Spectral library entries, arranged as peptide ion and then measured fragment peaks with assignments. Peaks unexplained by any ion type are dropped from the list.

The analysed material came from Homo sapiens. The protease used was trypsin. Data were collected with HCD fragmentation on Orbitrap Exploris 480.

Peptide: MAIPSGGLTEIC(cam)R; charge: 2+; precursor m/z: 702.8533
157.097 ... 6 "internal PS-28"
175.090 ... 16 "a2"
175.119 ... 6 "y1"
185.092 ... 8 "internal PS"
203.085 ... 40 "b2"
299.135 ... 3 "internal PSGG"
316.169 ... 8 "b3"
335.149 ... 2 "y2"
412.221 ... 4 "internal PSGGL"
448.237 ... 3 "y3"
536.267 ... 3 "y10-18^2+"
545.272 ... 58 "y10^2+"
577.275 ... 3 "y4"
601.816 ... 6 "y11^2+"
678.325 ... 11 "y5"
791.406 ... 3 "y6"
848.433 ... 5 "y7"
905.452 ... 20 "y8"
974.473 ... 2 "y9-18"
992.483 ... 27 "y9"
1072.519 ... 2 "y10-17"
1089.537 ... 100 "y10"
1202.615 ... 2 "y11"
Probability correct: 99%

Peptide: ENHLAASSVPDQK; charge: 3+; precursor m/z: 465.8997
147.113 ... 48 "y1"
244.130 ... 55 "y4^2+"
257.162 ... 17 "y2-18"
258.145 ... 37 "y2-17"
275.172 ... 33 "y2"
341.145 ... 16 "internal PDQ"
381.150 ... 15 "b3"
390.201 ... 12 "y3"
487.252 ... 100 "y4"
494.240 ... 14 "b4"
547.270 ... 16 "b5-18"
565.270 ... 20 "b5"
636.315 ... 26 "b6"
792.364 ... 20 "b8-18"
Probability correct: 99%

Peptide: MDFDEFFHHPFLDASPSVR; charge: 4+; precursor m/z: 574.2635
175.119 ... 19 "y1"
201.124 ... 23 "internal LD-28"
219.081 ... 9 "a2"
229.119 ... 12 "internal LD"
229.640 ... 52 "y4^2+"
235.108 ... 19 "internal DF-28"
247.076 ... 19 "b2"
263.103 ... 10 "internal DF"
273.157 ... 8 "y5^2+"
274.188 ... 9 "y2"
275.126 ... 6 "internal HH"
361.223 ... 26 "y3"
378.128 ... 6 "internal DFD"
441.251 ... 6 "y4-17"
458.273 ... 100 "y4"
473.240 ... 8 "internal PFLD"
545.304 ... 21 "y5"
616.343 ... 15 "y6"
725.791 ... 6 "b11^2+"
731.368 ... 20 "y7"
839.854 ... 30 "b13^2+"
844.456 ... 11 "y8"
875.372 ... 12 "b14^2+"
950.958 ... 6 "y16^2+"
1088.584 ... 12 "y10"
1206.458 ... 10 "b9"
Probability correct: 99%

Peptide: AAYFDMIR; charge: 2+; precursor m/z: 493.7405
115.087 ... 27 "a2"
120.081 ... 63 "imm. F"
136.076 ... 100 "imm. Y"
143.081 ... 12 "b2"
175.119 ... 16 "y1"
419.244 ... 13 "y3"
534.272 ... 20 "y4"
681.339 ... 19 "y5"
844.406 ... 8 "y6"
Probability correct: 99%